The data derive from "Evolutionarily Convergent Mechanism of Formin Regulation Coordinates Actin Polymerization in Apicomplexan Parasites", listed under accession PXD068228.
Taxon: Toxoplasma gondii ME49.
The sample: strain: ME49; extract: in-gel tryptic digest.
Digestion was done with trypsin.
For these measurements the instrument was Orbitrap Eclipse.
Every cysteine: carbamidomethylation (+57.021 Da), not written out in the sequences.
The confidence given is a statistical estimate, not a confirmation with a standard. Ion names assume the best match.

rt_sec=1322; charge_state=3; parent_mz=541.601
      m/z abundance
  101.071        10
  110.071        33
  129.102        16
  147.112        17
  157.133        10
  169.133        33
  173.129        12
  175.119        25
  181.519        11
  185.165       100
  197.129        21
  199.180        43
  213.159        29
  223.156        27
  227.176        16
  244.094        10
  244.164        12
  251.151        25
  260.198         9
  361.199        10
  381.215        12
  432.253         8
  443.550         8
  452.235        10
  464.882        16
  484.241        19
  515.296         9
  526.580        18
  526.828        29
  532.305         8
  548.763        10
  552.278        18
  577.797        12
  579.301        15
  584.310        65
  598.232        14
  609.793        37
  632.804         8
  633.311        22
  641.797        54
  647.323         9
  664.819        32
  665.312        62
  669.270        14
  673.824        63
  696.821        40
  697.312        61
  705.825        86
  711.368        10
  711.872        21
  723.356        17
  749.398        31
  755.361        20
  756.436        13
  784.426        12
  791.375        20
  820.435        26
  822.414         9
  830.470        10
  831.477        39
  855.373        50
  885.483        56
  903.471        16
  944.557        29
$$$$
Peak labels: 175.12 (y1), 432.25 (y3), 579.30 (y4), 749.40 (y6), 820.44 (y7), 484.24 (y8++), 548.76 (y9++), 641.80 (y11++), 705.83 (y12++), 755.36 (y13++), 213.16 (b2), 515.30 (y4-CH4SO), 756.44 (y7-CH4SO), 903.47 (y8-CH4SO), 609.79 (y11-CH4SO++), 673.82 (y12-CH4SO++), 696.82 (y12-H2O++), 697.31 (y12-NH3++), 723.36 (y13-CH4SO++), 185.17 (a2), 101.07 (immonium Q)
Likeliest peptide: LVQDAEM[+15.9949]AGIM[+15.9949]KER (0.99)
Modifications: oxidation on M7 and oxidation on M11; Molecular formula: C66H115N19O24S2; Calculated monoisotopic mass: 1621.7804 Da; Intensity explained: 43%; Backbone bonds with an ion: 10 of 13; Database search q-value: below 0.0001; From protein: Sin3-associated polypeptide SAP18 (SAP18, S8F3I3); Location: 461-474; Observed mass: 1621.781 Da; Stretches of unproven order: D4-A5, G9-I10, K12-E13